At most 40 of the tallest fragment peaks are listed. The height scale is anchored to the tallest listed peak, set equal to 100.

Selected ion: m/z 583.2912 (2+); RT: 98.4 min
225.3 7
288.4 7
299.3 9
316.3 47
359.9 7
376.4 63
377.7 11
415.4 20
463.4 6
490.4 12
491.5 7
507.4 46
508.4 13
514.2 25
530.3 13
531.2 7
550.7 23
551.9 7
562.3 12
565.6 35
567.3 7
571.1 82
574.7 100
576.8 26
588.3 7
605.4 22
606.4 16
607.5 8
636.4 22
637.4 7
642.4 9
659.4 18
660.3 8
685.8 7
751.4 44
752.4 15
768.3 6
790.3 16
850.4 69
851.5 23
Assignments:
574.7: parent-H2O(2+)
850.4: y5
376.4: y1 or y4(2+)
316.3: b2
507.4: y2
751.4: y4
851.5: y5 iso1
636.4: y3
415.4: b3
659.4: b5
790.3: b6
752.4: y4 iso1
508.4: y2 iso1
530.3: b4
490.4: y6(2+) or y2-NH3
660.3: b5 iso1
288.4: a2
637.4: y3 iso1
Best candidate: WEVDEMK[TMT6plex] [near certain]
Mods: a TMT 6/10/11-plex tag on K7 | Chemical formula: C49[13C]4H81N10[15N]O16S | Calculated monoisotopic mass: 1164.5688 Da | Mass error: -0.8 ppm | Share of listed intensity explained: 61% | Bond coverage: 5 of 6 | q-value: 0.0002 | Taxon: Mus musculus | Order not fixed by the main ion series: W1-E2

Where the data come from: Organism(s): Mus musculus. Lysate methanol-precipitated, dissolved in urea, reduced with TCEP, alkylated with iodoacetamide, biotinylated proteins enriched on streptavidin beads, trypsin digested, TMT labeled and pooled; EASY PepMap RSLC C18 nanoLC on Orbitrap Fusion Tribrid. Sample conditions: strain: C2C12; material: myoblast cells; treatment: APEX-galectin-1 proximity labeling; extract: streptavidin enrichment of biotinylated proteins. Proteolysis: trypsin. Acquisition details: instrument Orbitrap Fusion, fragmentation CID. Expect fragment mass errors of up to 0.5 m/z.